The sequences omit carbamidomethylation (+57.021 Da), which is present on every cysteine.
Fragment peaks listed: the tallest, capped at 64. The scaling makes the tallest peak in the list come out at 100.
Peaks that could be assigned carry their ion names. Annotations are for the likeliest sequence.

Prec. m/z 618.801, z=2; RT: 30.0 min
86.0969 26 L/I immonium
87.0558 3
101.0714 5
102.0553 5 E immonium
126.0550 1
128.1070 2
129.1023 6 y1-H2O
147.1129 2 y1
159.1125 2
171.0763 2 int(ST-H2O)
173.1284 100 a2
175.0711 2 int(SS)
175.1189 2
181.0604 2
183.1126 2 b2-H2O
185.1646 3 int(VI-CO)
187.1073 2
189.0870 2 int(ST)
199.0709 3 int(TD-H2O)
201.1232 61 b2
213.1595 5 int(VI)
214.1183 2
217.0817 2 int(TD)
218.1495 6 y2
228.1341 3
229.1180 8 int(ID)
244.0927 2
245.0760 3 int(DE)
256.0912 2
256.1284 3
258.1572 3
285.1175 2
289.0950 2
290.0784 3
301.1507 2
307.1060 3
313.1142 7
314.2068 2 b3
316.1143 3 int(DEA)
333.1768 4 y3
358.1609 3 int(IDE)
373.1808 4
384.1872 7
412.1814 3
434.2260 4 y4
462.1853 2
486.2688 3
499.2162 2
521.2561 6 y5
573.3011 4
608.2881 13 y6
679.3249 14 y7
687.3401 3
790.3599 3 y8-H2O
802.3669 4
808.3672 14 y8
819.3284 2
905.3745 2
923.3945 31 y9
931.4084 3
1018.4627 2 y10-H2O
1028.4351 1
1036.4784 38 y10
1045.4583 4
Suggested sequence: TVIDEASSTDAK
Confidence: 99%
Other possibilities: none close
PTMs: none
Chemical formula: C50H85N13O23
Bond coverage: 10 of 11
Organism: Giardia intestinalis
Observed mass: 1235.587 Da

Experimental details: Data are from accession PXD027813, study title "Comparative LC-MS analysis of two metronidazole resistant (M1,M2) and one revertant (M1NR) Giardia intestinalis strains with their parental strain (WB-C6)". The sample was obtained from Giardia lamblia ATCC 50803. Proteins were proteolysed with trypsin. Instrument: Q Exactive Plus (fragmentation by HCD).